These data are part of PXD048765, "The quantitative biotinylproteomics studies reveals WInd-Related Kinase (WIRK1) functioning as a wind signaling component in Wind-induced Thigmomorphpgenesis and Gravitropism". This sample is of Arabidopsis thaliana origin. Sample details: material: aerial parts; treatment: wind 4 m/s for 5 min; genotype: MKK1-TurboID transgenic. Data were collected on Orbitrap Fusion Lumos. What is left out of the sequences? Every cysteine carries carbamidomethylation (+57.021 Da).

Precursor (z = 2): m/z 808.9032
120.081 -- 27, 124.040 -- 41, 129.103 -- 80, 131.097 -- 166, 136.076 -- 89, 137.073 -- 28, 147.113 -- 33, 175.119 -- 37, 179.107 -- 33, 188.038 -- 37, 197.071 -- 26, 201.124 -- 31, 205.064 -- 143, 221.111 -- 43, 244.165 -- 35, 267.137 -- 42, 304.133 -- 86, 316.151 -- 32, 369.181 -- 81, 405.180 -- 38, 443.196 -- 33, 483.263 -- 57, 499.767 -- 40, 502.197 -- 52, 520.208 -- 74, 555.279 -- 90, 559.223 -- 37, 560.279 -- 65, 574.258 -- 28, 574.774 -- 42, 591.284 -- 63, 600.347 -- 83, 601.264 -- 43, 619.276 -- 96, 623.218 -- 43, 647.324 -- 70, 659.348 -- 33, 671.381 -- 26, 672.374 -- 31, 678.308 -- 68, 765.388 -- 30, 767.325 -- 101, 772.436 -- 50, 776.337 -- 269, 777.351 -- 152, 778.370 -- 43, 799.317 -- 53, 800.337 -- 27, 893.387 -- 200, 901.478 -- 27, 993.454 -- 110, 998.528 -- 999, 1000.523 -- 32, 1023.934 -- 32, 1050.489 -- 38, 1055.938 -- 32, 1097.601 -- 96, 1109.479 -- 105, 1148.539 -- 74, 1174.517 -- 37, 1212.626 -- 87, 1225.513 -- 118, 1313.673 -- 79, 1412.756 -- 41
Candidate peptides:
* GM[Oxidation]VTDVPETAPNLTR | 99%
Modifications: oxidation on M2 | Calculated monoisotopic mass: 1615.7876 Da | Precursor error: +2.6 ppm | Share of listed intensity explained: 45% | Bond coverage: 10 of 14 | Residues whose order the peaks leave open: G1-M2, P11-T14
Fragment assignments:
120.081 -- 27 unknown, 124.040 -- 41 unknown, 129.103 -- 80 unknown, 131.097 -- 166 unknown, 136.076 -- 89 unknown, 137.073 -- 28 unknown, 147.113 -- 33 unknown, 175.119 -- 37 y1, 179.107 -- 33 unknown, 188.038 -- 37 unknown, 197.071 -- 26 unknown, 201.124 -- 31 int. VT, 205.064 -- 143 b2, 221.111 -- 43 unknown, 244.165 -- 35 unknown, 267.137 -- 42 unknown, 304.133 -- 86 b3, 316.151 -- 32 int. VTD, 369.181 -- 81 unknown, 405.180 -- 38 b4, 443.196 -- 33 unknown, 483.263 -- 57 unknown, 499.767 -- 40 y9(2+), 502.197 -- 52 b5-18, 520.208 -- 74 b5, 555.279 -- 90 b6-64, 559.223 -- 37 unknown, 560.279 -- 65 unknown, 574.258 -- 28 unknown, 574.774 -- 42 unknown, 591.284 -- 63 a6, 600.347 -- 83 y5, 601.264 -- 43 b6-18, 619.276 -- 96 b6, 623.218 -- 43 unknown, 647.324 -- 70 unknown, 659.348 -- 33 unknown, 671.381 -- 26 y6, 672.374 -- 31 unknown, 678.308 -- 68 unknown, 765.388 -- 30 unknown, 767.325 -- 101 unknown, 772.436 -- 50 y7, 776.337 -- 269 unknown, 777.351 -- 152 unknown, 778.370 -- 43 unknown, 799.317 -- 53 unknown, 800.337 -- 27 unknown, 893.387 -- 200 unknown, 901.478 -- 27 y8, 993.454 -- 110 unknown, 998.528 -- 999 y9, 1000.523 -- 32 unknown, 1023.934 -- 32 unknown, 1050.489 -- 38 unknown, 1055.938 -- 32 unknown, 1097.601 -- 96 y10, 1109.479 -- 105 unknown, 1148.539 -- 74 unknown, 1174.517 -- 37 unknown, 1212.626 -- 87 y11, 1225.513 -- 118 unknown, 1313.673 -- 79 y12, 1412.756 -- 41 unknown